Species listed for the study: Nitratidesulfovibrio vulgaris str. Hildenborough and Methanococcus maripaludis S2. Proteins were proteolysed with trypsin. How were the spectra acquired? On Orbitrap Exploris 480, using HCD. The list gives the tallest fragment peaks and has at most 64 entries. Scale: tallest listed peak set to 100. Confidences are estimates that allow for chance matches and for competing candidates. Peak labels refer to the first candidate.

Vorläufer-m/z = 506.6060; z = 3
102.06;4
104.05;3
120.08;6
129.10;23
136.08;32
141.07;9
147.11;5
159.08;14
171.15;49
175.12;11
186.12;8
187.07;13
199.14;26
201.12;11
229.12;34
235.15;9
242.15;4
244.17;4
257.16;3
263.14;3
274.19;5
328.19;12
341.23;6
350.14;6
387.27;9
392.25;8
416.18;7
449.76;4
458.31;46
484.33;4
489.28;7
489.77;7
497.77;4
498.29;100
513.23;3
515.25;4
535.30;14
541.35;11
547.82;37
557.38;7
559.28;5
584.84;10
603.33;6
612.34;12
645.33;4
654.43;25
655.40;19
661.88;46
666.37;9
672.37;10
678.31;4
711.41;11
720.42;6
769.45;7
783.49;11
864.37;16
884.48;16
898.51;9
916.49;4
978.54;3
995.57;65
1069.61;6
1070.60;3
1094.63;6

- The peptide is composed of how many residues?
  14 residues long.

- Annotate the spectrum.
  [(175.12, "y(1)"), (274.19, "y(2)"), (387.27, "y(3)"), (458.31, "y(4)"), (557.38, "y(5)"), (654.43, "y(6)"), (769.45, "y(7)"), (884.48, "y(8)"), (1069.61, "y(10)"), (535.30, "y(10)++"), (584.84, "y(11)++"), (666.37, "y(12)++"), (187.07, "b(2)"), (350.14, "b(3)"), (864.37, "b(8)"), (257.16, "y(2)-NH3"), (498.29, "y(9)-NH3++"), (159.08, "a(2)"), (186.12, "internal-GK"), (235.15, "internal-YV-CO"), (263.14, "internal-YV"), (416.18, "internal-GKDD"), (102.06, "imm E"), (136.08, "imm Y")]

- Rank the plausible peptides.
  GEYVGKDDPVAIVR
Reliability: 99%

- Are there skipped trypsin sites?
  Cleavage did not occur after K6; the total is 1.

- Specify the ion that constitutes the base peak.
  m/z: 498.29 | Ion: y(9)-NH3++ | Description: the last 9 residues (KDDPVAIVR), charge 2+ after loss of ammonia

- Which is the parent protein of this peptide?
  Fructose-1,6-bisphosphate aldolase/phosphatase (fbp, Q6M0F4, Methanococcus maripaludis), residues 227 to 240.

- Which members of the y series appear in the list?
  y1, y2, y3, y4, y5, y6, y7, y8, y10, y11 and y12.